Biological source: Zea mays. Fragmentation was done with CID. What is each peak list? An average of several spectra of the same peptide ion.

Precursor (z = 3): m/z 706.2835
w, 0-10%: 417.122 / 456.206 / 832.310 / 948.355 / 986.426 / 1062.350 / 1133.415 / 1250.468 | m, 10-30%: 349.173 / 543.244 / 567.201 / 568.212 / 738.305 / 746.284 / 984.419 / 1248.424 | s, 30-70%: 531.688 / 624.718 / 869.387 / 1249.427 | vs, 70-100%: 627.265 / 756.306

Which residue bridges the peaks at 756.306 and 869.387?
With a residue mass of 113.084, leucine or isoleucine (L/I) matches the gap of 113.081.

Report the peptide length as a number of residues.
Number of residues: 18.

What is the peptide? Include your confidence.
- RPDSSC(cam)EDDADIEYDSSR	0.99

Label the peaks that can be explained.
756.306 -> y6, 627.265 -> y5, 624.718 -> b11(2+), 869.387 -> y7, 531.688 -> b9(2+), 1249.427 -> b11 iso1, 984.419 -> y8, 1248.424 -> b11, 543.244 -> b5, 567.201 -> b10(2+), 738.305 -> y6-18, 349.173 -> y3, 456.206 -> b4, 832.310 -> b7, 417.122 -> internal DDAD, 1133.415 -> b10, 1062.350 -> b9

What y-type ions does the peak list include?
y3, y5, y6, y7 and y8.

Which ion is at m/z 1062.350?
Ion b9 is the peak at m/z 1062.350: the first 9 residues (RPDSSCEDD), charge 1+.

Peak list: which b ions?
b4, b5, b7, b9, b10 and b11.